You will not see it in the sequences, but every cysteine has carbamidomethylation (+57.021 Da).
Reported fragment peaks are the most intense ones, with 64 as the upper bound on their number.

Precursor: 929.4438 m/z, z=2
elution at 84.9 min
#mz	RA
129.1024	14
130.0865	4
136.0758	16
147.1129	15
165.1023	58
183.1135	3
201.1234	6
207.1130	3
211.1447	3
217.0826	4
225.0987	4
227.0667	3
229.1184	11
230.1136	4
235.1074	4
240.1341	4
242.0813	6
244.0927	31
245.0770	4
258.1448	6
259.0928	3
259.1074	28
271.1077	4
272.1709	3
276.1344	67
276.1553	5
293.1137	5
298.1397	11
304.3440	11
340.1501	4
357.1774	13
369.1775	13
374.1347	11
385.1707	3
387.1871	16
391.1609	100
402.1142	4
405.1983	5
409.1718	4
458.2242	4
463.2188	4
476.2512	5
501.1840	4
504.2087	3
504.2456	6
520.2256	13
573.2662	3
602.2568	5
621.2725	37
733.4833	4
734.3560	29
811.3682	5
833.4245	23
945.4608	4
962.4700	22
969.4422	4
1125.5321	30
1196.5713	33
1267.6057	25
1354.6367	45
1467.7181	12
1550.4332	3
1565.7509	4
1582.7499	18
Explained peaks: 129.1024 [y1-H2O], 130.0865 [y1-NH3], 136.0758 [Imm-Y], 147.1129 [y1], 183.1135 [internal-LS-H2O], 201.1234 [internal-LS], 207.1130 [internal-AY-CO], 217.0826 [internal-TD], 227.0667 [internal-DE-H2O], 229.1184 [internal-DL], 230.1136 [internal-SAA], 235.1074 [internal-AY], 244.0927 [internal-QD], 245.0770 [internal-DE], 258.1448 [y2-H2O], 259.0928 [internal-EE], 259.1074 [b2-NH3], 276.1344 [b2], 276.1553 [y2], 293.1137 [internal-YE], 357.1774 [internal-QDL], 374.1347 [b3-NH3], 387.1871 [y3-H2O], 391.1609 [b3], 405.1983 [y3], 463.2188 [internal-AYEV], 476.2512 [a4], 504.2456 [b4], 520.2256 [y4], 573.2662 [b5-H2O], 621.2725 [y5], 734.3560 [y6], 833.4245 [y7], 962.4700 [y8], 1125.5321 [y9], 1196.5713 [y10], 1267.6057 [y11], 1354.6367 [y12], 1467.7181 [y13]
Proposed peptide: FQDLSAAYEVLTDEEK
Chance of being right: 0.99
Modifications: none; Formula: C82H124N18O31; Matched intensity: 78%; Bond coverage: 14 of 15; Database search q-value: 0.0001; Residues the ladder does not order: F1-Q2

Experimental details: Proteolysis: trypsin. These spectra were measured on Q Exactive.